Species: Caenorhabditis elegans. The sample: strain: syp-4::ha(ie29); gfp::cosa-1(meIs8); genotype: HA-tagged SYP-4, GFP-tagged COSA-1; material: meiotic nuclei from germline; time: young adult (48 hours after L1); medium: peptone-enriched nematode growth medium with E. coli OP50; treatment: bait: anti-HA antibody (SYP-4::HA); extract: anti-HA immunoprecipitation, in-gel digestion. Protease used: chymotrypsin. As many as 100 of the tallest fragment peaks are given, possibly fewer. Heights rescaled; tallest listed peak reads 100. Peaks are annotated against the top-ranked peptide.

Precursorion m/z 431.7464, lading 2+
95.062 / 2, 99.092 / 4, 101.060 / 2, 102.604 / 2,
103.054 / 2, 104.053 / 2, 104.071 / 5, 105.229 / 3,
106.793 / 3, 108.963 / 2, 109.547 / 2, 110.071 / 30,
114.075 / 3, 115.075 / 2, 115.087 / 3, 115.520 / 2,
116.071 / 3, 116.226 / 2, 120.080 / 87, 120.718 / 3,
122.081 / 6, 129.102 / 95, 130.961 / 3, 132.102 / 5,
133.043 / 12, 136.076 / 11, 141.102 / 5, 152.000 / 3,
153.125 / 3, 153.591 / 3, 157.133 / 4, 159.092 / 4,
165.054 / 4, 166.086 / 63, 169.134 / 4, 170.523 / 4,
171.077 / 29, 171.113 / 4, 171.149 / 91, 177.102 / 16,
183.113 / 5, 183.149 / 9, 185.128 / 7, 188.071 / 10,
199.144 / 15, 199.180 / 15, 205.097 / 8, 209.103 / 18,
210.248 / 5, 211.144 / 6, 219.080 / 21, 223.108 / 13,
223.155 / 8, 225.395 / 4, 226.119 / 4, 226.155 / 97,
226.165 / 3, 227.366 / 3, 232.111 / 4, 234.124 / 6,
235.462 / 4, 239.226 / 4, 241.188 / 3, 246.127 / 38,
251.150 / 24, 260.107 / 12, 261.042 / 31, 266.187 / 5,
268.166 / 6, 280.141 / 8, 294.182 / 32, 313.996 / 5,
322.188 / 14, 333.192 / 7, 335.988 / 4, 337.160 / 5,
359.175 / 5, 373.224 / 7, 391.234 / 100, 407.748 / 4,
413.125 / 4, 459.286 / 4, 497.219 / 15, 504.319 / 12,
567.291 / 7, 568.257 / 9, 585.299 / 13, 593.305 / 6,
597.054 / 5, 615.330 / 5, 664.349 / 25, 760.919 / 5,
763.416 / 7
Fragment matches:
391.234: y_3+
171.149: a_2+
120.080: Imm-F
166.086: y_1+
294.182: y_2+
664.349: y_5+
199.144: b_2+
504.319: y_4+
133.043: Imm-C(cam)
763.416: y_6+
373.224: y_3-H2O+
359.175: b_3+
Putative IDs: {"VVC(+57.02)LPKF": 0.99}
Modified residues: carbamidomethylation on C3
Elemental formula: C41H67N9O9S
Calculated mass: 861.4782 Da
Mass error: +0.0 ppm
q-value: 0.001
Protein match: Probable DNA polymerase delta small subunit (F12F6.7, Q19366)
Position in protein: 420-426
Measured neutral mass: 861.478 Da